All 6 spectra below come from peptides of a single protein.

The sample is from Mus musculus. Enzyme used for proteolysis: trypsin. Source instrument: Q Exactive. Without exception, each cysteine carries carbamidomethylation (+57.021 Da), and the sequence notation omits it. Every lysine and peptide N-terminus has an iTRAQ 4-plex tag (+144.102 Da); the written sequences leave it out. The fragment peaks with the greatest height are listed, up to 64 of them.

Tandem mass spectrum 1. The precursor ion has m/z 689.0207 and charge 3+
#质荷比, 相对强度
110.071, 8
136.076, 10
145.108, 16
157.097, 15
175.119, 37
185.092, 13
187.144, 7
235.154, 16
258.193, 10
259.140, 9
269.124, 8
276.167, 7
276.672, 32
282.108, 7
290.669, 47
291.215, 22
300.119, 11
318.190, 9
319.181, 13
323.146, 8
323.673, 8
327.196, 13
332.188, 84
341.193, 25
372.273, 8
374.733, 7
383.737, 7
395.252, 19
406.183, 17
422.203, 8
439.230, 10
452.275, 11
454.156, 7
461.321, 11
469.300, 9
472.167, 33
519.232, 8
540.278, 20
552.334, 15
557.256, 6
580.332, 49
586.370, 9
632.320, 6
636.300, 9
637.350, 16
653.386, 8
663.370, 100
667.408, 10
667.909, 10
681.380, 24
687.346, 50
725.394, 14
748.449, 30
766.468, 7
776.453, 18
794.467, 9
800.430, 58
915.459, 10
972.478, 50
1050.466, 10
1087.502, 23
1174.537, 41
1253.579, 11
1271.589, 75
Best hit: IHGQTIPSDGDIFTYTR (99%)
What each peak is: 175.119: y1, 276.167: y2, 439.230: y3, 540.278: y4, 687.346: y5, 800.430: y6, 915.459: y7, 972.478: y8, 1087.502: y9, 1174.537: y10, 1271.589: y11, 636.300: y11++, 258.193: b1, 395.252: b2, 452.275: b3, 580.332: b4, 290.669: b4++, 681.380: b5, 341.193: b5++, 794.467: b6, 259.140: y2-NH3, 422.203: y3-NH3, 1253.579: y11-H2O, 663.370: b5-H2O, 332.188: b5-H2O++, 776.453: b6-H2O, 552.334: a4, 653.386: a5, 766.468: a6, 157.097: int(PS-CO), 185.092: int(PS), 282.108: int(PSD-H2O), 300.119: int(PSD), 323.146: int(HGQ), 472.167: int(PSDGD), 110.071: H immonium, 136.076: Y immonium, 145.108: tag ion

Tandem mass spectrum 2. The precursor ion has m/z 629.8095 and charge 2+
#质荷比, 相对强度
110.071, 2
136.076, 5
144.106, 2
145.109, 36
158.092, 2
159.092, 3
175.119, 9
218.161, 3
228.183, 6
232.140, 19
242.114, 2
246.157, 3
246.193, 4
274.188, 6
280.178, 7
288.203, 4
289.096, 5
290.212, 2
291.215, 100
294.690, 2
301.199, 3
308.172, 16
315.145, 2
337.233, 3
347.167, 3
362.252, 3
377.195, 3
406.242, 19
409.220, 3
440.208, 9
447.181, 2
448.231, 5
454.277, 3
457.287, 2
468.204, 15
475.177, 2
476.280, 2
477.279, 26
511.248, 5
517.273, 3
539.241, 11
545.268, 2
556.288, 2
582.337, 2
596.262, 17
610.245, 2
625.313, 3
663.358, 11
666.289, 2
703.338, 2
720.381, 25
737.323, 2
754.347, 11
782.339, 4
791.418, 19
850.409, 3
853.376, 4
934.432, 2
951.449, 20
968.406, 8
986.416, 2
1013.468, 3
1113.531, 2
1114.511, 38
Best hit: YCAGWADK (99%)
What each peak is: 291.215: y1, 406.242: y2, 477.279: y3, 663.358: y4, 720.381: y5, 791.418: y6, 951.449: y7, 308.172: b1, 468.204: b2, 539.241: b3, 596.262: b4, 782.339: b5, 853.376: b6, 968.406: b7, 274.188: y1-NH3, 280.178: a1, 440.208: a2, 511.248: a3, 754.347: a5, 289.096: int(CAG), 315.145: int(AGW), 475.177: int(CAGW), 136.076: Y immonium, 159.092: W immonium, 145.109: tag ion

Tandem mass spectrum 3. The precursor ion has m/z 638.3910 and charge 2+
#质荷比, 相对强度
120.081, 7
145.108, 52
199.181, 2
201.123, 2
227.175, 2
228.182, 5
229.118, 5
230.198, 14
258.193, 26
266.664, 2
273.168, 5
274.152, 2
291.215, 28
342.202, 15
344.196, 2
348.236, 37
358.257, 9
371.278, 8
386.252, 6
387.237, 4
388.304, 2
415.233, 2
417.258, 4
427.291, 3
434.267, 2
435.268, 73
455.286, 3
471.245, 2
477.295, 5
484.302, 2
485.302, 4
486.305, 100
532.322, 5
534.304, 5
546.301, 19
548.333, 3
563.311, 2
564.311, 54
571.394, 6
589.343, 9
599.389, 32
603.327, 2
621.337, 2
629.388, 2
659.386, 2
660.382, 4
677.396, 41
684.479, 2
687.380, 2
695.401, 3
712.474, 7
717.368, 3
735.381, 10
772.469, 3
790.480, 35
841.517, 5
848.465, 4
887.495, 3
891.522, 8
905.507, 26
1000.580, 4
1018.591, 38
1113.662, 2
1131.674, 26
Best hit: ILDLIESGK (99%)
What each peak is: 291.215: y1, 348.236: y2, 435.268: y3, 564.311: y4, 677.396: y5, 790.480: y6, 905.507: y7, 1018.591: y8, 258.193: b1, 371.278: b2, 486.305: b3, 599.389: b4, 712.474: b5, 841.517: b6, 417.258: y3-H2O, 546.301: y4-H2O, 659.386: y5-H2O, 772.469: y6-H2O, 887.495: y7-H2O, 1000.580: y8-H2O, 230.198: a1, 571.394: a4, 684.479: a5, 629.388: precursor-H2O++, 199.181: int(LI-CO), 201.123: int(LD-CO), 227.175: int(LI), 229.118: int(LD), 342.202: int(LDL), 455.286: int(LDLI), 471.245: int(DLIE), 145.108: tag ion

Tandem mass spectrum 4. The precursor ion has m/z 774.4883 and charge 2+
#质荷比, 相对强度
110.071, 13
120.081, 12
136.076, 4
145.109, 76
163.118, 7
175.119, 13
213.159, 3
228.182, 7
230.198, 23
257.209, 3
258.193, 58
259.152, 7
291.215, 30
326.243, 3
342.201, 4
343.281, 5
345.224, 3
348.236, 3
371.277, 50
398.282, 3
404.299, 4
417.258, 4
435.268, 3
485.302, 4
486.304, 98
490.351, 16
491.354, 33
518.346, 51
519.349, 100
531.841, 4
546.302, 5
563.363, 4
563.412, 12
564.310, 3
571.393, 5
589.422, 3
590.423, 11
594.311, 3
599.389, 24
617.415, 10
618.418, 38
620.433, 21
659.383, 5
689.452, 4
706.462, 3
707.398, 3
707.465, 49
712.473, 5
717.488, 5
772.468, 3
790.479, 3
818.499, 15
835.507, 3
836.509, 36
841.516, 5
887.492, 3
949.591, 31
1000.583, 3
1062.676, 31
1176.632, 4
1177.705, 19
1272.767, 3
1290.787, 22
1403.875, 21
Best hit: ILDLIESGKK (99%)
What each peak is: 291.215: y1, 563.412: y2, 620.433: y3, 707.465: y4, 836.509: y5, 949.591: y6, 1062.676: y7, 531.841: y7++, 1177.705: y8, 1290.787: y9, 258.193: b1, 371.277: b2, 486.304: b3, 599.389: b4, 712.473: b5, 841.516: b6, 689.452: y4-H2O, 818.499: y5-H2O, 1272.767: y9-H2O, 230.198: a1, 343.281: a2, 571.393: a4, 342.201: int(LDL), 417.258: int(SGK), 546.302: int(ESGK), 145.109: tag ion

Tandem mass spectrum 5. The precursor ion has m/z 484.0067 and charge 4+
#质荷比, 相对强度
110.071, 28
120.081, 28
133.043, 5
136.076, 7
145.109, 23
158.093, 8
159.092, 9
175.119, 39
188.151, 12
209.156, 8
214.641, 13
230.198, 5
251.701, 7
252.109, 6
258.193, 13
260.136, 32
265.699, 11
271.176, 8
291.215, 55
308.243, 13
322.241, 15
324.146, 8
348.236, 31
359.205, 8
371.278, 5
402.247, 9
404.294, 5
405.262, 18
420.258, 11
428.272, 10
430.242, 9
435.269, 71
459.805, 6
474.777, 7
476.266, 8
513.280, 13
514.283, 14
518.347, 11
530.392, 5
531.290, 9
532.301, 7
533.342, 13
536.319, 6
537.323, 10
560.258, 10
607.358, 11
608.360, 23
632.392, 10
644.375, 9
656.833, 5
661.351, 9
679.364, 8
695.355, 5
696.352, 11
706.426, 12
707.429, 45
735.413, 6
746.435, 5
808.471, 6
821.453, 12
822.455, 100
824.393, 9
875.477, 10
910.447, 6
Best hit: IFINNEWHNSVSGK (99%)
What each peak is: 291.215: y1, 348.236: y2, 435.269: y3, 735.413: y6, 258.193: b1, 405.262: b2, 518.347: b3, 632.392: b4, 746.435: b5, 875.477: b6, 656.833: b9++, 359.205: y6-H2O++, 230.198: a1, 110.071: H immonium, 120.081: F immonium, 159.092: W immonium, 145.109: tag ion

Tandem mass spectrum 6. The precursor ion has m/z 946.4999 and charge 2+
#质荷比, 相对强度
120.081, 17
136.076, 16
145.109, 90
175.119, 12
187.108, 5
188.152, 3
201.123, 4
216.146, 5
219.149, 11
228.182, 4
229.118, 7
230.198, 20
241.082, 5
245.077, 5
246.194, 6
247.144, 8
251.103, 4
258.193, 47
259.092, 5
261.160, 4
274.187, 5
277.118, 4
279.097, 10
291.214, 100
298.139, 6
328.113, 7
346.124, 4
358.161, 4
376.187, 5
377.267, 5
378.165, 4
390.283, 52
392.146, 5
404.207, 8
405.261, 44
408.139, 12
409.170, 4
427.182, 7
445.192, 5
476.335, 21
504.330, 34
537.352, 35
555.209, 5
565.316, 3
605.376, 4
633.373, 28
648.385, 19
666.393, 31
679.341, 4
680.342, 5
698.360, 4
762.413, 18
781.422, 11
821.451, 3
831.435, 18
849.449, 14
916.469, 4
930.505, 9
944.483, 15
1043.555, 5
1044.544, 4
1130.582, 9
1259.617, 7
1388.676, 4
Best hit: IFVEESVYDEFVK (99%)
What each peak is: 291.214: y1, 390.283: y2, 537.352: y3, 666.393: y4, 781.422: y5, 944.483: y6, 1043.555: y7, 1130.582: y8, 1259.617: y9, 1388.676: y10, 258.193: b1, 405.261: b2, 504.330: b3, 633.373: b4, 762.413: b5, 849.449: b6, 274.187: y1-NH3, 648.385: y4-H2O, 831.435: b6-H2O, 930.505: b7-H2O, 230.198: a1, 377.267: a2, 476.335: a3, 605.376: a4, 821.451: a6, 187.108: int(SV), 201.123: int(VE-CO), 219.149: int(FV-CO), 229.118: int(VE), 241.082: int(EE-H2O), 245.077: int(DE), 247.144: int(FV), 251.103: int(YD-CO), 259.092: int(EE), 277.118: int(EF), 279.097: int(YD), 328.113: int(EES-H2O), 346.124: int(EES), 358.161: int(VEE), 376.187: int(FVE), 378.165: int(VYD), 392.146: int(DEF), 408.139: int(YDE), 445.192: int(VEES), 555.209: int(YDEF), 120.081: F immonium, 136.076: Y immonium, 145.109: tag ion

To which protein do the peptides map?
Aldehyde dehydrogenase 1A1 (Aldh1a1, P24549).

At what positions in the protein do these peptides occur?
IFINNEWHNSVSGK (23-36), YCAGWADK (132-139), IHGQTIPSDGDIFTYTR (140-156), IFVEESVYDEFVK (309-321), ILDLIESGK (354-362), ILDLIESGKK (354-363).

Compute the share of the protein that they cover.
That is 62 of 501 residues, so 12%.